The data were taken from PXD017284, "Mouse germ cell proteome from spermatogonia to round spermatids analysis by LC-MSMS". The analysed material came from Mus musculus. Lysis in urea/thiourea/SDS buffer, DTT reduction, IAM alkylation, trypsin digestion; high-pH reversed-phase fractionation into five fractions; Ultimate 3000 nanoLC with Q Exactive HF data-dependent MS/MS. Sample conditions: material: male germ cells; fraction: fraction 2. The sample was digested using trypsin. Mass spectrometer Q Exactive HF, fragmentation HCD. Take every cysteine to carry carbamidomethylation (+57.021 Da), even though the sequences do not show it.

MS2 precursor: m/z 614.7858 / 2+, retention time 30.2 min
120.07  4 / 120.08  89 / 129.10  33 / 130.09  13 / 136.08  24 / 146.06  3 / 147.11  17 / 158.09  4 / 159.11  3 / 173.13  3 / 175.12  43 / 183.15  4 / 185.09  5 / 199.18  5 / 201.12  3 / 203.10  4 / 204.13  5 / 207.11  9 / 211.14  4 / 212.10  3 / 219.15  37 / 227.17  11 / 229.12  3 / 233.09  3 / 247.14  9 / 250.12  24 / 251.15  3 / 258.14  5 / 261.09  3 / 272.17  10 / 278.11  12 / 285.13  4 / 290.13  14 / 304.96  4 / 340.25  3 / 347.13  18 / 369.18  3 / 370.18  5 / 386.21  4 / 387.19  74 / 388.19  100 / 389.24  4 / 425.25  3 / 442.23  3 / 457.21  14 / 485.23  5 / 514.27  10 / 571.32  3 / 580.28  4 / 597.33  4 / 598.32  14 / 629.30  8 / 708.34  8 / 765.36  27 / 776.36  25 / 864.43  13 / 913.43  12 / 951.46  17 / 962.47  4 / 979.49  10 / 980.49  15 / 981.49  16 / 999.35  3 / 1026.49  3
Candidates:
* NYSVGGAAGNYR - 0.99
Modifications: none
Elemental formula: C52H77N17O18
Monoisotopic mass: 1227.5632 Da
Mass error: -5.0 ppm
Explained intensity: 23%
Bonds covered: 6 of 11
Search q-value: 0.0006
Protein: Centrosomal protein of 44 kDa (Cep44, Q5HZK1)
Residues: 321-332
Order not shown by the fragments: N1-Y2, G6-A7, A8-Y11
Annotated peaks: imm Y (136.08) | y1-NH3 (158.09) | y1 (175.12) | a2 (250.12) | b2-NH3 (261.09) | b2 (278.11) | b3-H2O (347.13) | y5 (580.28) | y7 (708.34) | y8 (765.36) | y9 (864.43) | y10 (951.46)
Looks chimeric with: TTLHFDQPNR, 2+, precursor 614.80. Ions: b2 (203.10) | y3 (386.21) | y4 (514.27) | y5 (629.30) | y6 (776.36) | y7 (913.43)